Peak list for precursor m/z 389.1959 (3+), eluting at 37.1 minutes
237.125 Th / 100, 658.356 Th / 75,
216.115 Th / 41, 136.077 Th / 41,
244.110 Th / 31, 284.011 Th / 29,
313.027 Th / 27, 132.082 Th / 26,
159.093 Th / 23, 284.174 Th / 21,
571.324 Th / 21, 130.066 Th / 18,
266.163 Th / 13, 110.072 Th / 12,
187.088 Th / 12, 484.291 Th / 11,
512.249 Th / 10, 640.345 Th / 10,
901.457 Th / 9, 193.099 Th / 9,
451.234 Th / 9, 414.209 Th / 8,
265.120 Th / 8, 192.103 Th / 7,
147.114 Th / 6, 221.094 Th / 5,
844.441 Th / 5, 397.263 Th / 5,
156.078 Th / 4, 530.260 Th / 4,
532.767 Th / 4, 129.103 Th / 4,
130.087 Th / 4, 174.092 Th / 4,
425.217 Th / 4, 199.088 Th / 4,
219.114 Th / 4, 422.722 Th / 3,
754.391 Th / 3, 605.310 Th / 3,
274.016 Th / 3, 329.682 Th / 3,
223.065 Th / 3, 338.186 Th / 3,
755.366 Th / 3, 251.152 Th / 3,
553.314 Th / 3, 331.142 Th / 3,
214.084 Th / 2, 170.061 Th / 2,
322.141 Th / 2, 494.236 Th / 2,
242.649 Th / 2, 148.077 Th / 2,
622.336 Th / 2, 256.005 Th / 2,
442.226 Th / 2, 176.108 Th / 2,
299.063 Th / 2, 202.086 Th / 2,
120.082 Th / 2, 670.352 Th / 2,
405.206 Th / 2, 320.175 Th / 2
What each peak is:
110.072 imm(H)
129.103 y1-H2O
130.087 y1-NH3
136.077 imm(Y)
147.114 y1
159.093 imm(W)
193.099 int. YG-CO
216.115 int. GW-CO
221.094 int. YG
237.125 a2
242.649 y4++
244.110 int. GW
251.152 int. LH
265.120 b2
266.163 y2-H2O
284.174 y2
320.175 int. SLH-H2O
322.141 b3
329.682 y6++
331.142 int. GWS
338.186 int. SLH
414.209 y7-NH3++
422.722 y7++
425.217 int. SSLH
442.226 y8-H2O++
451.234 y8++
484.291 y4
532.767 y9++
553.314 y5-H2O
571.324 y5
640.345 y6-H2O
658.356 y6
844.441 y7
901.457 y8
Peptide call: TYGWSSSLHK, confident
Calculated mass: 1164.5564 Da; Mass error: +8.1 ppm; Explained intensity: 72%; Taxon: Homo sapiens; Precursor neutral mass: 1164.566 Da; Order not fixed by the main ion series: S7-L8

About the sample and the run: In terms of species, the sample is from Homo sapiens. Digest: trypsin. The experiment used HCD for fragmentation.